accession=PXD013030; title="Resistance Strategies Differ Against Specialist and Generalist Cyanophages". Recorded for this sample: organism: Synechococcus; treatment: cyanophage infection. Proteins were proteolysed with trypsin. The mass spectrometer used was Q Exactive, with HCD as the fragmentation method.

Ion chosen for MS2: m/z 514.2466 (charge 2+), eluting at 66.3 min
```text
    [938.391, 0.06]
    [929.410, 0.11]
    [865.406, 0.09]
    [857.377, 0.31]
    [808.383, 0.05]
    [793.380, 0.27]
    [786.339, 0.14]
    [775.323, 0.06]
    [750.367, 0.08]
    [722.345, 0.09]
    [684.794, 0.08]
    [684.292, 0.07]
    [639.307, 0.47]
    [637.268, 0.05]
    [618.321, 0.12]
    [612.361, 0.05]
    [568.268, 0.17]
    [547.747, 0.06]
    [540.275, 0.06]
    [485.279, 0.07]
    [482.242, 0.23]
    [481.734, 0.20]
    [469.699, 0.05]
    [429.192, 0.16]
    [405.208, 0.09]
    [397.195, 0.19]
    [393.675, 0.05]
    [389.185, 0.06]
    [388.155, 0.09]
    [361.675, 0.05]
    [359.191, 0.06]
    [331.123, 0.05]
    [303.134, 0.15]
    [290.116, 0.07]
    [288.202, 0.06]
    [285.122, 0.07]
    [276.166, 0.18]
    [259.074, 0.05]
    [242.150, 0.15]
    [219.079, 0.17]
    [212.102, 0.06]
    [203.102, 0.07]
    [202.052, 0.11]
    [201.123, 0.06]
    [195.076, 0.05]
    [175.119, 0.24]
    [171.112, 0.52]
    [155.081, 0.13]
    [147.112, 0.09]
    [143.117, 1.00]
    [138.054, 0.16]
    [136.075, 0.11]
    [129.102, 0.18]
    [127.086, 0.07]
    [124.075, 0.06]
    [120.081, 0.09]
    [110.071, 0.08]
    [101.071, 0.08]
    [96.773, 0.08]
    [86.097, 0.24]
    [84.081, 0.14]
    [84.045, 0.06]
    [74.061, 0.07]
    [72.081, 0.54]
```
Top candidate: AVAM[Oxidation]AYETR
P(correct): 99%
PTMs: oxidation on M4
Bond coverage: 7 of 8
Peaks accounted for:
* 175.119 = y1
* 276.166 = y2
* 405.208 = y3
* 568.268 = y4
* 639.307 = y5
* 786.339 = y6
* 393.675 = y6(2+)
* 857.377 = y7
* 429.192 = y7(2+)
* 171.112 = b2
* 242.150 = b3
* 389.185 = b4
* 722.345 = y6-64
* 361.675 = y6-64(2+)
* 793.380 = y7-64
* 397.195 = y7-64(2+)
* 143.117 = a2
* 219.079 = int AM[Oxidation]
* 290.116 = int AM[Oxidation]A
* 72.081 = imm. V
* 74.061 = imm. T
* 84.045 = imm. E-18
* 136.075 = imm. Y